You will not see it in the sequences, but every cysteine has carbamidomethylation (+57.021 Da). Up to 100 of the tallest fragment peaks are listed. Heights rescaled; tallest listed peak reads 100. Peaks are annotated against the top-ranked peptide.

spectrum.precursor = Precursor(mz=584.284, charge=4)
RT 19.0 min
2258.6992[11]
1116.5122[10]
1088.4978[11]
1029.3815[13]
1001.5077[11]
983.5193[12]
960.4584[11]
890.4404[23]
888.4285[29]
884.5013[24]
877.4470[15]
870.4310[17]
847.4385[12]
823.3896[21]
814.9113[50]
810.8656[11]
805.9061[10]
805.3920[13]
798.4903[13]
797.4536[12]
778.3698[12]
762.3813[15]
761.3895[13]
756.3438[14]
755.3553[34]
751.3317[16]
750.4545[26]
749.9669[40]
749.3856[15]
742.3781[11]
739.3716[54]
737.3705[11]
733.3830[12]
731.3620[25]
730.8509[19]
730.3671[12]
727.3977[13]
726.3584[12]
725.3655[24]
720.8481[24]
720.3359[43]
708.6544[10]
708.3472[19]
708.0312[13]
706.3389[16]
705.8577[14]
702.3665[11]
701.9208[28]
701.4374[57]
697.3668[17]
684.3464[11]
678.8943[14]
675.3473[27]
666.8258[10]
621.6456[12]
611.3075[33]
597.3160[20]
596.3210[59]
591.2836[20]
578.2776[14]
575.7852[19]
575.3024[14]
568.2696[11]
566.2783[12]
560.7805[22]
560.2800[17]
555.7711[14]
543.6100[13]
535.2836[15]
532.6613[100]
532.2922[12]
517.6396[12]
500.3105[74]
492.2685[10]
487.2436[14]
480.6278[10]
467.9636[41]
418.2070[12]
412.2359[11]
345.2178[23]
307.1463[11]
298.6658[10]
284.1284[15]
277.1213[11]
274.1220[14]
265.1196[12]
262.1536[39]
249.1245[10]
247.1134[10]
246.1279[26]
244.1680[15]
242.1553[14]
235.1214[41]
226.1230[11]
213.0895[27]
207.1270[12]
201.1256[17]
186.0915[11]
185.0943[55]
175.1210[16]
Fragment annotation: a2 at 185.0943 | y2-NH3 at 201.1256 | b2 at 213.0895 | b3 at 284.1284 | y6²⁺ at 298.6658 | y4 at 412.2359 | y15³⁺ at 543.6100 | y6 at 596.3210 | y17³⁺ at 621.6456 | y19³⁺ at 684.3464 | b20³⁺ at 706.3389 | y7-NH3 at 708.3472 | y7 at 725.3655 | b15²⁺ at 805.3920 | y15-H2O²⁺ at 805.9061 | y15²⁺ at 814.9113 | y8-H2O at 870.4310 | y8 at 888.4285 | y9-H2O at 983.5193 | y9 at 1001.5077
Suggested sequence: DPAGMPHPETGKDLYEPSHGAK - probable
Modifications: none
Calculated monoisotopic mass: 2333.0746 Da
Intensity explained: 21%
Bond coverage: 10 of 21
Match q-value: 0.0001
From protein: Bifunctional 3'-phosphoadenosine 5'-phosphosulfate synthase 1 (PAPSS1, O43252)
Organism: Homo sapiens

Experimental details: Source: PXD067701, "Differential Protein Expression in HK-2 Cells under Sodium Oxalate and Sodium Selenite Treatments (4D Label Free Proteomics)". The sample was sourced from Homo sapiens. Sample details: strain: HK-2; material: cells. The peptides result from digestion with trypsin. Spectra from Q Exactive, fragmentation method HCD.